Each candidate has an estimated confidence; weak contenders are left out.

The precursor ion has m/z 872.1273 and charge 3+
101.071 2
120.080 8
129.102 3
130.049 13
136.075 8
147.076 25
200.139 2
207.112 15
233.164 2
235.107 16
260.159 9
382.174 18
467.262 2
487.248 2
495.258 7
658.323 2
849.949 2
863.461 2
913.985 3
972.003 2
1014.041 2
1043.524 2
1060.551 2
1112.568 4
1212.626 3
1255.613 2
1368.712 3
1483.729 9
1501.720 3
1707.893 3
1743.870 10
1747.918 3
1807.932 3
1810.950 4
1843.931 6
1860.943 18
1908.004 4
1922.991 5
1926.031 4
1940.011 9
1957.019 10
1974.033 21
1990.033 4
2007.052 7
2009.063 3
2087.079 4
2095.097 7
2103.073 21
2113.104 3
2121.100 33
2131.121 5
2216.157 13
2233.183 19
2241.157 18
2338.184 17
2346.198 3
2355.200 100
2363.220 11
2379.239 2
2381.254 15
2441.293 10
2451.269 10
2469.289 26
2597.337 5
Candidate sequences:
1. AYFLYQQQGRLDKLTVTSQNLQ: 99%
Modified residues: none
Elemental formula: C117H184N32O36
Error: +1.9 ppm
Share of listed intensity explained: 63%
Backbone bonds with an ion: 11 of 21
Peak labels: 147.076 [y(1)], 260.159 [y(2)], 1060.551 [y(18)++], 2233.183 [y(19)], 235.107 [b(2)], 382.174 [b(3)], 495.258 [b(4)], 658.323 [b(5)], 1255.613 [b(10)], 1368.712 [b(11)], 1483.729 [b(12)], 2113.104 [b(18)], 2241.157 [b(19)], 2355.200 [b(20)], 130.049 [y(1)-NH3], 1940.011 [y(17)-NH3], 2103.073 [y(18)-NH3], 2216.157 [y(19)-NH3], 2363.220 [y(20)-NH3], 1707.893 [b(14)-NH3], 1807.932 [b(15)-H2O], 1908.004 [b(16)-NH3], 2095.097 [b(18)-H2O], 1112.568 [b(19)-NH3++], 2338.184 [b(20)-NH3], 2451.269 [b(21)-NH3], 207.112 [a(2)], 467.262 [a(4)], 101.071 [imm(Q)], 120.080 [imm(F)], 136.075 [imm(Y)]

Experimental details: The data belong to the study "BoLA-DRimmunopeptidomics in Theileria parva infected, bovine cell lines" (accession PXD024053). Taxonomy: Bos taurus. Cell lysis, BoLA-I depletion then BoLA-DR immunoaffinity capture (ILA-21), acid elution, RP-HPLC fractionation with odd/even pooling; nanoLC-MS/MS on PepMap C18, HCD top20 on Orbitrap Fusion Lumos or Q Exactive HF-X. The analysis was done without digesting the sample with a protease.